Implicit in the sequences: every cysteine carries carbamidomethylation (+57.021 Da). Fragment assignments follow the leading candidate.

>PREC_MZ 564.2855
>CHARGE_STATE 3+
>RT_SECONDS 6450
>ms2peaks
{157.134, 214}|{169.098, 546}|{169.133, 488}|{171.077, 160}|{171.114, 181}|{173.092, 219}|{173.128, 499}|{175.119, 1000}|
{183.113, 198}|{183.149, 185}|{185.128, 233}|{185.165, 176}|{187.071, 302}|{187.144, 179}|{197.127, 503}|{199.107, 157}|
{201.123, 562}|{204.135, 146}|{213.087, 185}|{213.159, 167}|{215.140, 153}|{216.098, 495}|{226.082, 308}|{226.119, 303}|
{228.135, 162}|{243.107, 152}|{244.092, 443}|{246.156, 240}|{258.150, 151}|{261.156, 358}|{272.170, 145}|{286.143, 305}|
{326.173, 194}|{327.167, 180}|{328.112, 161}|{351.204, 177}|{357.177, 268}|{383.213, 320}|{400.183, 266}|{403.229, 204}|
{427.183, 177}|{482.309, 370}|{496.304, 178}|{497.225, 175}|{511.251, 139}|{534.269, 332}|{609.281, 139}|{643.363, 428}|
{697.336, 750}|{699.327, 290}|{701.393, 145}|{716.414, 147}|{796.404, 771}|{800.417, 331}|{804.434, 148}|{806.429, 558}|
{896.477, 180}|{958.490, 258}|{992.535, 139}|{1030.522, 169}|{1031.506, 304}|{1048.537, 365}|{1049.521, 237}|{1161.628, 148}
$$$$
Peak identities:
175.12,y1
796.40,y6
697.34,y5
534.27,y4
699.33,b7
357.18,DAVA internal
400.18,b4
403.23,y3
326.17,EPV internal
992.54,y8
Potential peptides: {"VNDAVAEPVVYMIDR": 0.99}
Chemical formula: C74H119N19O24S | Precursor error: -2.9 ppm | Share of listed intensity explained: 23% | Backbone bonds with an ion: 7 of 14 | Protein's organism: Cupriavidus metallidurans | Order taken from the database: V1-A4, V5-E7, P8-V9, I13-D14

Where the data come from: Sample from Cupriavidus metallidurans CH34. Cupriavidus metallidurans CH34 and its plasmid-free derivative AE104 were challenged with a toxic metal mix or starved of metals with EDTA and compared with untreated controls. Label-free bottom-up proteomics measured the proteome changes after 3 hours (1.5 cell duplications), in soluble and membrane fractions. Enzyme: trypsin. Fragmentation was carried out by HCD, with Orbitrap Exploris 480 as the instrument.